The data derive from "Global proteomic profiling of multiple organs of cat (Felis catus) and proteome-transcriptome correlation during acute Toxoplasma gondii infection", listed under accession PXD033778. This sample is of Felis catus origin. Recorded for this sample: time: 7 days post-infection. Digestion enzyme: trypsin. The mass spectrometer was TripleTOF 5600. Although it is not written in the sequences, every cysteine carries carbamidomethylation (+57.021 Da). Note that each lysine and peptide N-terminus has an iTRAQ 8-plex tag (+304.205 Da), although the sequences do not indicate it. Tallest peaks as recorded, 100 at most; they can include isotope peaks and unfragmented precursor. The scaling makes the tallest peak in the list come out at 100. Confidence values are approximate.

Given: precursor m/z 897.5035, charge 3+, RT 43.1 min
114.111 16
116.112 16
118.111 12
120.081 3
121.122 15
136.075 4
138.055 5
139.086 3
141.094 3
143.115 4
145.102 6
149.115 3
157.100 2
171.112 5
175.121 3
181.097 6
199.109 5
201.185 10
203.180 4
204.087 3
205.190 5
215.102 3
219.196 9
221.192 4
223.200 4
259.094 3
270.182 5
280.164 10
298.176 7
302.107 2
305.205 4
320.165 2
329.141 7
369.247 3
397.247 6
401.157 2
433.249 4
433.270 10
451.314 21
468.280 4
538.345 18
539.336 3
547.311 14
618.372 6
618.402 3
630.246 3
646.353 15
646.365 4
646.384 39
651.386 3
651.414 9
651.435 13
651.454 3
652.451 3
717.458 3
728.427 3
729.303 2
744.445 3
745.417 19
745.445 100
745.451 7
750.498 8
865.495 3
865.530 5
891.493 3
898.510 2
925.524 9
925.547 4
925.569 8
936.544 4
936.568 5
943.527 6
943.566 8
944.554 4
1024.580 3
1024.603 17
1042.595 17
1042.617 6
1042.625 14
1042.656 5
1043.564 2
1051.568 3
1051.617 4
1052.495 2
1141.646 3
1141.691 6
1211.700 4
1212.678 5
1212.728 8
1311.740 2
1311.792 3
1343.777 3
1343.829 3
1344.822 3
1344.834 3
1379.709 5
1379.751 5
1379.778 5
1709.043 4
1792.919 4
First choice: QNVVPTVVAVGGDVDADVLSK (firm, 99%)
Modifications: only the fixed ones; Chemical formula: C104[13C]14H200N30[15N]2O38; Calculated mass: 2689.5112 Da; Error: -8.4 ppm; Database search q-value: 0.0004; From protein: VWFA domain-containing protein (COL6A2, A0ABI8AFK9); Position in protein: 958-978
Identified fragments: 114.11 [reporter]; 116.11 [reporter]; 118.11 [reporter]; 121.12 [reporter]; 270.18 [internal VVA]; 280.16 [internal VPT-18]; 298.18 [internal VPT]; 369.25 [internal VVAV]; 397.25 [internal VVPT]; 433.27 [b1]; 451.31 [y1]; 468.28 [internal PTVVA]; 538.35 [y2]; 547.31 [b2]; 646.38 [b3]; 651.44 [y3]; 717.46 [a4]; 728.43 [b4-17]; 745.45 [b4]; 750.50 [y4]; 865.50 [y15-18^2]; 865.53 [y5]; 891.49 [precursor-18^3]; 925.55 [b6-18]; 936.57 [y6]; 943.57 [b6]; 1024.60 [b7-18]; 1042.62 [b7]; 1141.69 [b8]; 1212.73 [b9]; 1311.79 [b10]; 1379.75 [y11]